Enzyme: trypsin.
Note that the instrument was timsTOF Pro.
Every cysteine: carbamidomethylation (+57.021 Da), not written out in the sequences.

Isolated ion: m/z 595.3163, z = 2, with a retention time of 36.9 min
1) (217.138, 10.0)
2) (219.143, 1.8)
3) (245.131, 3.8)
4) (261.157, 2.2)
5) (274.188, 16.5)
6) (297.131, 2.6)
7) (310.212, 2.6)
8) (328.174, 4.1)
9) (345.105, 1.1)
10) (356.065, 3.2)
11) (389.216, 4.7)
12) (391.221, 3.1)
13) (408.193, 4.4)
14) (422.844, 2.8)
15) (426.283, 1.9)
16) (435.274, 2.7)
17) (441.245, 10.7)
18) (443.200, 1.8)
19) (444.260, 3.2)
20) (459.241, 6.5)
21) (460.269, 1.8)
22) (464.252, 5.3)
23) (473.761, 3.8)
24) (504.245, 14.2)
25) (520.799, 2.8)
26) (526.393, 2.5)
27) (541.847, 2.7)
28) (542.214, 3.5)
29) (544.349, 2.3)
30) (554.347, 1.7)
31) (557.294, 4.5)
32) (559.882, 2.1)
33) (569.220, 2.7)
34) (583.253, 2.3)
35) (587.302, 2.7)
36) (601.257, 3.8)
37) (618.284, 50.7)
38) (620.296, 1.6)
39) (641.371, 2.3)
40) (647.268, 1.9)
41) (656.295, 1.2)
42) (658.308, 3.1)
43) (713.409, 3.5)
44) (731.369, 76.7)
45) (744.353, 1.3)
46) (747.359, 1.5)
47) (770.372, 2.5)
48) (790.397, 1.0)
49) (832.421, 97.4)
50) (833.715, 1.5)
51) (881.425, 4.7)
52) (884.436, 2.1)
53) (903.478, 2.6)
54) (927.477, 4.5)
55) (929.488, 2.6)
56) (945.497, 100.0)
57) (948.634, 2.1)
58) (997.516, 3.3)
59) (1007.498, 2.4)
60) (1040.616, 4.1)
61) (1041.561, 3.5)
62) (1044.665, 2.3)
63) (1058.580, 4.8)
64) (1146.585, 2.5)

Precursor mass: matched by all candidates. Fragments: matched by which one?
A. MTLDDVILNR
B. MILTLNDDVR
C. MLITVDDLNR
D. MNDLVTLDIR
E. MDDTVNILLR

B.

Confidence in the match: confident
Fragment annotation:
- 217.138: a2
- 245.131: b2
- 274.188: y2
- 345.105: NDD internal
- 389.216: y3
- 408.193: y7-NH3^2
- 441.245: b4-H2O
- 464.252: y8-H2O^2
- 504.245: y4
- 520.799: y9-H2O^2
- 554.347: b5-H2O
- 601.257: y5-NH3
- 618.284: y5
- 731.369: y6
- 832.421: y7
- 927.477: y8-H2O
- 945.497: y8
- 997.516: b9-H2O
- 1041.561: y9-NH3
- 1058.580: y9